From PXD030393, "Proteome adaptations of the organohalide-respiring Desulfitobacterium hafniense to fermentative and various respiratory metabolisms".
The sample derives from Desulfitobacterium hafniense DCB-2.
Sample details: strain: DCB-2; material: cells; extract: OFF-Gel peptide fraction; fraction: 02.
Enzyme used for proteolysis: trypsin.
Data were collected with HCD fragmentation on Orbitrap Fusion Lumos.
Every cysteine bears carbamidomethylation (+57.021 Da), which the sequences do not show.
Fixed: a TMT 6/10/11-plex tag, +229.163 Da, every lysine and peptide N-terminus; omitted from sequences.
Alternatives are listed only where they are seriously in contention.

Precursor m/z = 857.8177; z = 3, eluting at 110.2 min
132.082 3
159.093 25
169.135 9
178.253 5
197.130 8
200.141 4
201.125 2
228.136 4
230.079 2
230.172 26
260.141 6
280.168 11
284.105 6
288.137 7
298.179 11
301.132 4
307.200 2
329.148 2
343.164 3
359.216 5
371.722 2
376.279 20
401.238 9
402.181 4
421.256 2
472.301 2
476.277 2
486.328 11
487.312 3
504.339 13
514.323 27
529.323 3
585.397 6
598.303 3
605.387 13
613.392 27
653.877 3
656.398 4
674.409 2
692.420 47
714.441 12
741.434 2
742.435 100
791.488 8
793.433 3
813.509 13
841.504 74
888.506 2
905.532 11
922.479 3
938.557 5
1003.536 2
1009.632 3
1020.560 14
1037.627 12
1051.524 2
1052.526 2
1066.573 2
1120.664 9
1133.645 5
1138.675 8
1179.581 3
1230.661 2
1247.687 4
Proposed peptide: GNLVEVPVTWNLDNVSTQK
Assignment confidence: 0.99
Elemental formula: C109[13C]8H189N27[15N]2O35
Mass error: +7.9 ppm
Share of listed intensity explained: 91%
Source protein: Ig domain protein (Dhaf_4481, B8FWI4)
Stretches of unproven order: G1-N2
Fragment assignments:
ion	m/z
b5	742.435
b6	841.504
y4	692.420
b3	514.323
b4	613.392
cleaved tag	230.172
Imm-W	159.093
y1	376.279
y7	1020.560
y3	605.387
y2	504.339
a6	813.509
a5	714.441
b8	1037.627
a3	486.328
internal PVT	298.179
y6	905.532
internal PVT-H2O	280.168
b9-H2O	1120.664
b2	401.238
internal VP-CO	169.135
internal VP	197.130
y5	791.488
b9	1138.675
internal TW	288.137
internal TW-CO	260.141
a4	585.397
b7	938.557
y8	1133.645
internal NL-CO	200.141
internal TWN	402.181
internal NL	228.136
internal WN	301.132
y9	1247.687
a8	1009.632
internal NLD	343.164
y2-NH3	487.312
internal PVTWN	598.303
y4-H2O	674.409
y7-NH3	1003.536
internal VT	201.125
y9-NH3	1230.661
internal DN	230.079
internal DNV	329.148
y6-NH3	888.506